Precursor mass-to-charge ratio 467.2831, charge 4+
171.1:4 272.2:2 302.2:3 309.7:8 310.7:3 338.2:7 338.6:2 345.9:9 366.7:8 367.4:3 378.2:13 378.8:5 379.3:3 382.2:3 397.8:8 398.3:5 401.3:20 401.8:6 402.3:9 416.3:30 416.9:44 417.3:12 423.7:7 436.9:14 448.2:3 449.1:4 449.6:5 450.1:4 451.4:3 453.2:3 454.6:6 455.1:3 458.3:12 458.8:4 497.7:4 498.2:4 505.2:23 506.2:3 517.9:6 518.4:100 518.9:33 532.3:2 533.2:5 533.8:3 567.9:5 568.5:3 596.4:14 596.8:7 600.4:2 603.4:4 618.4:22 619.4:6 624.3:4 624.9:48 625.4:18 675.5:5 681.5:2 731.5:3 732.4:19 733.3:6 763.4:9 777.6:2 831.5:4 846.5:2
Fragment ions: y2 = 272.2 | y6^3 = 345.9 | y4^2 = 401.3 | b6^2 = 416.3 | y5^2 = 436.9 | b2 = 505.2 | b2 iso1 = 506.2 | y6^2 = 518.4 | y7^2 = 567.9 | y8^2 = 596.4 | b3 = 618.4 | b3 iso1 = 619.4 | y9^2 = 624.9 | b4 = 675.5 | b5 = 732.4 | b5 iso1 = 733.3 | b6 = 831.5
Proposed sequence: [+304.2071]-EALGGVYAPK[+304.2071]PR
Probability correct: 0.99
Next best: none
Formula: C73[13C]14H142N18[15N]4O22
Theoretical neutral mass: 1865.1020 Da
Precursor error: +0.7 ppm
Organism: Streptomyces formicae
Measured neutral mass: 1865.103 Da

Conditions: The sample originates from Streptomyces formicae. Recorded for this sample: material: whole-cell biomass; medium: SFM agar; time: 5 days growth. The protease used was trypsin. Spectra were recorded on Orbitrap Eclipse using CID fragmentation. Fragments were measured at unit resolution, so match them within 0.5 m/z.